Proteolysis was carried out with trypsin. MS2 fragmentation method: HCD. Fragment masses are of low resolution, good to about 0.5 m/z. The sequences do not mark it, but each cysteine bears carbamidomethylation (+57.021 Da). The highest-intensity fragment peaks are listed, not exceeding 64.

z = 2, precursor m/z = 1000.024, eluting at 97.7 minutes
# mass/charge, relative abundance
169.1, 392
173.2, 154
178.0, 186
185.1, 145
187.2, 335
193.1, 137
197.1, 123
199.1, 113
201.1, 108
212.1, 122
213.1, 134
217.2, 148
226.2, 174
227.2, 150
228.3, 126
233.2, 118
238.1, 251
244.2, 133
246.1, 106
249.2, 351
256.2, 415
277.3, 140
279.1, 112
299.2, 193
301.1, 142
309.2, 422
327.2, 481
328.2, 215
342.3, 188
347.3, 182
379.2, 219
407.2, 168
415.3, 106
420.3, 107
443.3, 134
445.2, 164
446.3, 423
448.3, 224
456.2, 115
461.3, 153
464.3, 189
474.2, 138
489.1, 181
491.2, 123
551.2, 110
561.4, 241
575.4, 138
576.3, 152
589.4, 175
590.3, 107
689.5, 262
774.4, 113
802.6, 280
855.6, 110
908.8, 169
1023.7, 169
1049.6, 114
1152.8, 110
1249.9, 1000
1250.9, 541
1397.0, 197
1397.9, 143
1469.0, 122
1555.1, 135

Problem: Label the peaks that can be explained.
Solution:
y2	246.1
y3	347.3
y4	448.3
y5	561.4
y9	1023.7
y10	1152.8
y11	1249.9
b2	277.3
b4	445.2
a2	249.2
a6	575.4
y11 M+1	1250.9

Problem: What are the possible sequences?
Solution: LYPASAFPEDFSILTTVK (prob. 99%)

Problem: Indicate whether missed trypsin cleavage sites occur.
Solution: None.